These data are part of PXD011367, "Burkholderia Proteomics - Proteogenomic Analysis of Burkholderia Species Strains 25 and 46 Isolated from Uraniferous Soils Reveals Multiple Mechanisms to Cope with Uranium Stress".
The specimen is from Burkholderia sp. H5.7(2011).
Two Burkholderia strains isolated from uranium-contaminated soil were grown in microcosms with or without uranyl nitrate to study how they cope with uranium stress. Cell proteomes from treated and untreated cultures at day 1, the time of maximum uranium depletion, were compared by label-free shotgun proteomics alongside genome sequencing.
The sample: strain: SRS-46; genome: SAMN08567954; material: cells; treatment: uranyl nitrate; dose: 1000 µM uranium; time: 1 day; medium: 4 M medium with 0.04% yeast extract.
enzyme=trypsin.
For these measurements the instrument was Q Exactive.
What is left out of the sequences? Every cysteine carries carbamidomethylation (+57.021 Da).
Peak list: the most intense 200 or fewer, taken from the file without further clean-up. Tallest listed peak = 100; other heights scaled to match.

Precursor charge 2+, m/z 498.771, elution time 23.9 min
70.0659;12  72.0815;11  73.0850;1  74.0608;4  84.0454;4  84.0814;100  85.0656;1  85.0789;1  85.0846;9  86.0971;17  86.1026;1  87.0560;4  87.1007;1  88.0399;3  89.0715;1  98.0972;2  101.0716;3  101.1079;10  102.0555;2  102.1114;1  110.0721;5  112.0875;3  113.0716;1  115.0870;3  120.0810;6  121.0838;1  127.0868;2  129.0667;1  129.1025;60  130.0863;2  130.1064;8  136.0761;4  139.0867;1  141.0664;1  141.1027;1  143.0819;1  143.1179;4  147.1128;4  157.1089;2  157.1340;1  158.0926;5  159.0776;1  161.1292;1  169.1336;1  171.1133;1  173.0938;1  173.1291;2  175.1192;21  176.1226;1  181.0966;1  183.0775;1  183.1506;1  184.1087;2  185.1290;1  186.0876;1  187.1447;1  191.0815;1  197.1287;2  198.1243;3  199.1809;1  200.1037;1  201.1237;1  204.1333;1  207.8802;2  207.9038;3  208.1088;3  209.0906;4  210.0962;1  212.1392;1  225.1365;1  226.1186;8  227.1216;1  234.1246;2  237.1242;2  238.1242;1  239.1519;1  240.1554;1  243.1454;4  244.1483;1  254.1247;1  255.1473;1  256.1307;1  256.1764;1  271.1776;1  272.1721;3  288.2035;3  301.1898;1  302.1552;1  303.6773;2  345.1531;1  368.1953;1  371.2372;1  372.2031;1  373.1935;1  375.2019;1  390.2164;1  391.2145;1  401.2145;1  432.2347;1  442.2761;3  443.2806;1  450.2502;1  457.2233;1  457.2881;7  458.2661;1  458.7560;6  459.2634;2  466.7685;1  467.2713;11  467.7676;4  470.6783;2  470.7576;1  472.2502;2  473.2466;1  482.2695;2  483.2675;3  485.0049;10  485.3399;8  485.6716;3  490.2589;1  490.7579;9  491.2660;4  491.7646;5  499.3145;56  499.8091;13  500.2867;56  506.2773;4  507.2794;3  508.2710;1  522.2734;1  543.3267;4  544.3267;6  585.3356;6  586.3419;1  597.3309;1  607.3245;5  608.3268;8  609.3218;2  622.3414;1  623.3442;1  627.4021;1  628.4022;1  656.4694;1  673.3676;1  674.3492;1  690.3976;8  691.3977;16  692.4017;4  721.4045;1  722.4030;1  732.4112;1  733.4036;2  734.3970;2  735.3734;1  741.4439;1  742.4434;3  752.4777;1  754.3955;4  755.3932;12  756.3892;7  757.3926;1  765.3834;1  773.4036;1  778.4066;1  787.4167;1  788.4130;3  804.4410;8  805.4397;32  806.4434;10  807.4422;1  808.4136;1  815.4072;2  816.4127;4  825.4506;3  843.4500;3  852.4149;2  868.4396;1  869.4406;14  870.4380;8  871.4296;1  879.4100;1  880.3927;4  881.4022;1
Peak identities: 175.1192 y1 +R, 288.2035 y2 +L, 506.2773 y4 +AM(ox), 607.3245 y5 +T, 754.3955 y6 +F, 868.4396 y7 +N, 243.1454 b2 +KN, 390.2164 b3 +F, 491.2660 b4 +T, 157.1089 y1-H2O, 158.0926 y1-NH3, 271.1776 y2-NH3, 442.2761 y4-CH4SO, 543.3267 y5-CH4SO, 690.3976 y6-CH4SO, 804.4410 y7-CH4SO, 225.1365 b2-H2O, 226.1186 b2-NH3, 372.2031 b3-H2O, 473.2466 b4-H2O, 101.1079 a1, 466.7685 precursor-CH4SO 2+, 490.2589 precursor-NH3 2+, 74.0608 imm. T, 84.0814 imm. K-NH3, 86.0971 imm. L/I, 87.0560 imm. N, 112.0875 imm. R-NH3, 120.0810 imm. F, 85.0846 imm. K-NH3 M+1, 87.1007 imm. L/I M+1, 102.1114 a1 M+1, 121.0838 imm. F M+1, 176.1226 y1 M+1, 227.1216 b2-NH3 M+1, 244.1483 b2 M+1, 443.2806 y4-CH4SO M+1
Top hit: KNFTAM(ox)LR - 99%
PTMs: oxidation on M6 | Chemical formula: C43H73N13O12S | Explained intensity: 30% | Backbone bonds with an ion: 6 of 7 | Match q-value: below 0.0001 | Precursor neutral mass: 995.527 Da | Residues the ladder does not order: A5-M6